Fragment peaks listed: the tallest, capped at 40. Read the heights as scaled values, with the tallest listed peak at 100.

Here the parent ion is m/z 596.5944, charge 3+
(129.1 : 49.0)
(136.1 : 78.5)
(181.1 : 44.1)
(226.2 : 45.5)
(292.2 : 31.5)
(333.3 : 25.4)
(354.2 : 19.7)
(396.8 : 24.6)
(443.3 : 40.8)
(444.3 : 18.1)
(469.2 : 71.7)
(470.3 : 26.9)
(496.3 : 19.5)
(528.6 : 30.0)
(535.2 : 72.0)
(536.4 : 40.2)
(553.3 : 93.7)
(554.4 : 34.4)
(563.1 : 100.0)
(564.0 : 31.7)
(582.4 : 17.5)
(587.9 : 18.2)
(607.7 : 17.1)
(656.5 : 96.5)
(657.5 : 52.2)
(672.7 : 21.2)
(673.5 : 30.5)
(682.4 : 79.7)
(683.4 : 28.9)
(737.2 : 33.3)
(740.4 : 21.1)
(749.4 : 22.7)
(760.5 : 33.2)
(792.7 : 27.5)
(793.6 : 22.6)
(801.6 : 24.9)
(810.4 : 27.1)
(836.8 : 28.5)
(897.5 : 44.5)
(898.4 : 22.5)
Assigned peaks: 136.1: imm Y | 292.2: b2 | 333.3: y3 | 396.8: y7-H2O(2+) | 496.3: y4 | 553.3: y5 | 554.4: y5+i | 682.4: y6 | 683.4: y6+i | 760.5: b6 | 810.4: y7 | 897.5: y8 | 898.4: y8+i
Call: YQPQQDMSQEGYGTR (prob. 99%)
Modified residues: none; Monoisotopic mass: 1786.7581 Da; Share of listed intensity explained: 35%; Cleavages seen: 8 of 14; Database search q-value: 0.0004; Protein match: AT-rich interactive domain-containing protein 1B (ARID1B, Q8NFD5); Residues: 708-722; Protein's organism: Homo sapiens; Residues the ladder does not order: Y1-Q2, P3-D6, G13-R15

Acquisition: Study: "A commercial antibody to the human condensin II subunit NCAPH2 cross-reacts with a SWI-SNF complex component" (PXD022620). Organism: Homo sapiens. The study tests whether a commercial polyclonal anti-NCAPH2 antibody (B276) used to probe the condensin II interactome also pulls down SWI/SNF chromatin remodelling complex components. Immunoprecipitations from human HEK-293T nuclear lysates (crosslinked or not) with B276 were analysed by LC-MS/MS and scored against controls for enrichment. Conditions of this sample: extract: on-bead tryptic digest of immunoprecipitate; method: Orbitrap Fusion. Digested with trypsin. Fragment ions were generated by HCD. Fragment tolerance: 0.5 m/z.